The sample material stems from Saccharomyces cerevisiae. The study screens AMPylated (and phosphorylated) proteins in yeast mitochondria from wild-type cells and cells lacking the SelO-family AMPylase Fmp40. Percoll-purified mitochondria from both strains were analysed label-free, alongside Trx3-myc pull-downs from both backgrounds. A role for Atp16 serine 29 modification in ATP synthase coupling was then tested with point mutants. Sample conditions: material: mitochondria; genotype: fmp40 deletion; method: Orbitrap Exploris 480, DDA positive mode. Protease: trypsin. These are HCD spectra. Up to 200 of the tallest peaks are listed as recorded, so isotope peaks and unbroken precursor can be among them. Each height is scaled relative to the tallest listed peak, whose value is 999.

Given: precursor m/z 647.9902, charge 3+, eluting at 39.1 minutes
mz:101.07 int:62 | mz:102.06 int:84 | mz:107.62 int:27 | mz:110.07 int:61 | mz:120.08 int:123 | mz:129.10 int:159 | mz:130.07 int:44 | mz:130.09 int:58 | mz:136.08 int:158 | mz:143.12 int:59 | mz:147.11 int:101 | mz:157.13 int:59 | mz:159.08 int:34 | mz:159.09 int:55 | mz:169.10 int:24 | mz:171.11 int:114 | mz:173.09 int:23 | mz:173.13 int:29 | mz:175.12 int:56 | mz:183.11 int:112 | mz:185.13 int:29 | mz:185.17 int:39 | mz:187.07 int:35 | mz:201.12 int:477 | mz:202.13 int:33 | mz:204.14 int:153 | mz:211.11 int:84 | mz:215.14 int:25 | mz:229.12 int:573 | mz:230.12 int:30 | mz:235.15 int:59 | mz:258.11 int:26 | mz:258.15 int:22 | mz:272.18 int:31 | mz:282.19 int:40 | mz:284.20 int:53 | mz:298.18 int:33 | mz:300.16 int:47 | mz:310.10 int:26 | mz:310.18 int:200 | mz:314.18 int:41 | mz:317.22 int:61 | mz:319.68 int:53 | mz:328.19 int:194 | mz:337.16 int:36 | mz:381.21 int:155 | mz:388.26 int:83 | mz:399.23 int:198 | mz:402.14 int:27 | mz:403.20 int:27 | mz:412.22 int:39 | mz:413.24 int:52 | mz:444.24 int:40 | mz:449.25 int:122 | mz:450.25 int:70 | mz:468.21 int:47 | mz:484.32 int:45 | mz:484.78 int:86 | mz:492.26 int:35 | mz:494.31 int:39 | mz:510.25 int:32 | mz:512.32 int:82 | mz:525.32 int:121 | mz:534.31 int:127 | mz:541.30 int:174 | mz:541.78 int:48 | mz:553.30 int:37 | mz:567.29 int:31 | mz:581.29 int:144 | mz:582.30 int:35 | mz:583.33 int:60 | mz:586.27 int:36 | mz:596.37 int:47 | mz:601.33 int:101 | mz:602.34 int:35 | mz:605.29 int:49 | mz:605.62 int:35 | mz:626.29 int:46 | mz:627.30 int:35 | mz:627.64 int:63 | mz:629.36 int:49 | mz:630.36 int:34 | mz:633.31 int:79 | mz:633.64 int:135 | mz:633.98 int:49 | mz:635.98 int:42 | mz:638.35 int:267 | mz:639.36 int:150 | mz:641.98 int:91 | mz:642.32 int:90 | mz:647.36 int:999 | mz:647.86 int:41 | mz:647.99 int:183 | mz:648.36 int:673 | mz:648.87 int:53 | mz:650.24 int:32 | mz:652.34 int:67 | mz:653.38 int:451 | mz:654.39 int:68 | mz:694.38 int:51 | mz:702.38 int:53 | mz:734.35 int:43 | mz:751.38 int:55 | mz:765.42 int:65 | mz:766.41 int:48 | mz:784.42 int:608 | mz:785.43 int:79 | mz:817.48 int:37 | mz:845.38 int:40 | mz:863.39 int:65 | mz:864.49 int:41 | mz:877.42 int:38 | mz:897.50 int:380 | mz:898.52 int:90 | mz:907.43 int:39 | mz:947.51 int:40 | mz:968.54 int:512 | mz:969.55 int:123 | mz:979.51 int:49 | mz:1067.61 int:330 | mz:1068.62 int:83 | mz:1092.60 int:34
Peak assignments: 147.11 y1 +K, 204.14 y2 +G, 317.22 y3 +L, 388.26 y4 +A, 525.32 y5 +H, 653.38 y7 +GA, 784.42 y8 +M, 897.50 y9 +L, 449.25 y9++, 968.54 y10 +A, 484.78 y10++, 1067.61 y11 +V, 534.31 y11++, 129.10 y1-H2O, 130.09 y1-NH3, 641.98 parent-H2O+++, 284.20 internal VAL, 310.18 internal EVV-H2O, 328.19 internal EVV, 337.16 internal GAHA, 399.23 internal EVVA, 102.06 immonium E, 110.07 immonium H, 642.32 parent-H2O+++ iso1, 969.55 y10 iso1
Ranked matches:
  NM(+15.99)NDREVVALMGAHALGK 90%
Modifications: oxidation on M2
Calculated mass: 1940.9561 Da
Share of listed intensity explained: 35%
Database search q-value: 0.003
Protein's organism: Saccharomyces cerevisiae
Observed mass: 1940.949 Da
Peptide ends: one end was not made by the enzyme
Order taken from the database: N1-V7, G12-A13